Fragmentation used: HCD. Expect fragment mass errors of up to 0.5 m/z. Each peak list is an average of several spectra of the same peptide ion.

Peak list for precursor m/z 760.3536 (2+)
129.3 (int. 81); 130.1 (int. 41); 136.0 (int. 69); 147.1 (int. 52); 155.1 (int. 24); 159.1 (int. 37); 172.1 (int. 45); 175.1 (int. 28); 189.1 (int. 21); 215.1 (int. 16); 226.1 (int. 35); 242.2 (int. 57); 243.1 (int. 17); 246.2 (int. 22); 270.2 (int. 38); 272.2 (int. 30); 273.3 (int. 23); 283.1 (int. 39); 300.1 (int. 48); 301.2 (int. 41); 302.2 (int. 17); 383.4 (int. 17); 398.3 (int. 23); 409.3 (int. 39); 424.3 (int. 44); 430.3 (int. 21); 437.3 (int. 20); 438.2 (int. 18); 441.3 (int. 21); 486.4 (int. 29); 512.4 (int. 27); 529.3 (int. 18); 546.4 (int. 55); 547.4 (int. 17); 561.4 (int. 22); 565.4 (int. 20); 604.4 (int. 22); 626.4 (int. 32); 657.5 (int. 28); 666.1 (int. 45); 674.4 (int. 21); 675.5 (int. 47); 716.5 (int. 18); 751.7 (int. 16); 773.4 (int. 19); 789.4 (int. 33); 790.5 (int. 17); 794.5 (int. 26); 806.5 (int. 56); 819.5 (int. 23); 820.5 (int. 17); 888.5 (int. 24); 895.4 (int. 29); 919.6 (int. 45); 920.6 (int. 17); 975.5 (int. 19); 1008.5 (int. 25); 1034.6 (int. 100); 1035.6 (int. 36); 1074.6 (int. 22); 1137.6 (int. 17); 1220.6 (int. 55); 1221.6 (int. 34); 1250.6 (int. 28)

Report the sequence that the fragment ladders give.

For the precursor at m/z 760.3536 in charge state 2+, the neutral mass is 1518.693 Da.

y-ion ladder, read starting at the C-terminus, from H2O plus a proton (19.018):
y1 147.1: +128.1 = K/Q
y2 246.2: +99.1 = V
y3 409.3: +163.1 = Y
y4 546.4: +137.1 = H
y5 675.5: +129.1 = E
y6 806.5: +131.0 = M
y7 919.6: +113.1 = L/I
y8 1034.6: +115.0 = D
y9 1220.6: +186.0 = W
From the last y ion to the whole peptide (MH+): 299.1 = a gap consistent with L/I + W

Reading the b ions from the N-terminus, with a proton (1.007) as the start:
b2 172.1: +171.1 = a gap consistent with G + N
b3 300.1: +128.0 = K/Q
b4 486.4: +186.3 = W

So far the sequence reads (171.1 Da)(K/Q)WDLMEHYV(K/Q), with masses in place of the unread parts. Mass does not tell L from I, so L stands for either.

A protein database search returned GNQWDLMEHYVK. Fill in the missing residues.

171.1 Da is GN, whose residues add up to 171.064.
The whole peptide comes to 1518.693 Da, against 1518.693 measured.

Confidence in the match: 0.99
Peak labels: 147.1 y(1) +K; 246.2 y(2) +V; 409.3 y(3) +Y; 546.4 y(4) +H; 675.5 y(5) +E; 806.5 y(6) +M; 919.6 y(7) +L; 1034.6 y(8) +D; 1220.6 y(9) +W; 172.1 b(2) +GN; 300.1 b(3) +Q; 486.4 b(4) +W; 529.3 y(4)-NH3; 657.5 y(5)-H2O; 155.1 b(2)-NH3; 283.1 b(3)-NH3; 272.2 a(3); 751.7 parent-H2O²⁺; 136.0 immonium Y; 159.1 immonium W; 547.4 y(4)+i; 920.6 y(7)+i; 1035.6 y(8)+i; 1221.6 y(9)+i